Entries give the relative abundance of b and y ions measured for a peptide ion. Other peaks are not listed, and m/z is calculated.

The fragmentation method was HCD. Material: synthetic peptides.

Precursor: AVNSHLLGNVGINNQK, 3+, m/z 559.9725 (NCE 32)
peak 147.113 / 47 "y1"
peak 171.113 / 174 "b2"
peak 195.111 / 3 "y3(2+)"
peak 275.171 / 52 "y2"
peak 285.156 / 42 "b3"
peak 308.674 / 18 "y5(2+)"
peak 311.669 / 4 "b6(2+)"
peak 337.185 / 10 "y6(2+)"
peak 368.211 / 7 "b7(2+)"
peak 372.188 / 48 "b4"
peak 386.719 / 32 "y7(2+)"
peak 389.214 / 90 "y3"
peak 396.722 / 5 "b8(2+)"
peak 453.743 / 45 "b9(2+)"
peak 472.251 / 9 "y9(2+)"
peak 503.257 / 416 "y4"
peak 509.247 / 101 "b5"
peak 531.788 / 6 "b11(2+)"
peak 616.341 / 191 "y5"
peak 622.331 / 225 "b6"
peak 645.352 / 29 "b13(2+)"
peak 653.865 / 38 "y12(2+)"
peak 673.363 / 999 "y6"
peak 697.381 / 10 "y13(2+)"
peak 735.415 / 128 "b7"
peak 754.402 / 69 "y14(2+)"
peak 772.431 / 83 "y7"
peak 792.436 / 128 "b8"
peak 803.937 / 9 "y15(2+)"
peak 886.474 / 16 "y8"
peak 906.479 / 417 "b9"
peak 943.496 / 65 "y9"
peak 1005.548 / 35 "b10"
peak 1056.580 / 36 "y10"
peak 1062.569 / 45 "b11"
peak 1169.664 / 16 "y11"

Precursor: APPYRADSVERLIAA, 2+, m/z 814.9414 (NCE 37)
peak 161.092 / 175 "y2"
peak 169.097 / 429 "b2"
peak 543.361 / 198 "y5"
peak 585.314 / 151 "b5"
peak 600.838 / 183 "y11(2+)"
peak 621.815 / 350 "b11(2+)"
peak 770.418 / 167 "b14(2+)"
peak 771.378 / 731 "b7"
peak 779.423 / 999 "y14(2+)"
peak 858.504 / 610 "y8"
peak 957.479 / 165 "b9"
peak 973.531 / 209 "y9"
peak 1044.568 / 273 "y10"
peak 1086.521 / 230 "b10"

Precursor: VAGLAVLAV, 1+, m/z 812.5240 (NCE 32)
peak 171.113 / 100 "b2"
peak 189.123 / 35 "y2"
peak 228.134 / 145 "b3"
peak 302.207 / 42 "y3"
peak 341.218 / 376 "b4"
peak 412.255 / 999 "b5"
peak 511.324 / 476 "b6"
peak 624.408 / 140 "b7"
peak 695.445 / 73 "b8"

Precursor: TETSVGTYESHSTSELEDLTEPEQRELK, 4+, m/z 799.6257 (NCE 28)
peak 147.113 / 104 "y1"
peak 231.098 / 555 "b2"
peak 260.197 / 65 "y2"
peak 332.145 / 96 "b3"
peak 337.203 / 22 "y5(2+)"
peak 450.251 / 191 "y7(2+)"
peak 514.772 / 23 "y8(2+)"
peak 565.296 / 53 "y9(2+)"
peak 621.838 / 97 "y10(2+)"
peak 673.399 / 54 "y5"
peak 679.352 / 39 "y11(2+)"
peak 714.350 / 45 "y18(3+)"
peak 743.361 / 62 "y19(3+)"
peak 743.873 / 38 "y12(2+)"
peak 786.375 / 46 "y20(3+)"
peak 800.415 / 999 "y13(2+)"
peak 802.442 / 41 "y6"
peak 840.729 / 57 "y21(3+)"
peak 874.412 / 64 "y22(3+)"
peak 893.419 / 252 "y23(3+)"
peak 899.495 / 411 "y7"
peak 908.452 / 41 "y15(2+)"
peak 926.442 / 137 "y24(3+)"
peak 955.453 / 106 "y25(3+)"
peak 958.976 / 28 "y16(2+)"
peak 968.421 / 31 "b9"
peak 989.135 / 90 "y26(3+)"
peak 1002.492 / 110 "y17(2+)"
peak 1028.537 / 181 "y8"
peak 1071.021 / 70 "y18(2+)"
peak 1114.537 / 131 "y19(2+)"
peak 1129.585 / 122 "y9"
peak 1179.059 / 38 "y20(2+)"
peak 1242.669 / 52 "y10"
peak 1260.590 / 38 "y21(2+)"
peak 1339.625 / 36 "y23(2+)"
peak 1357.696 / 49 "y11"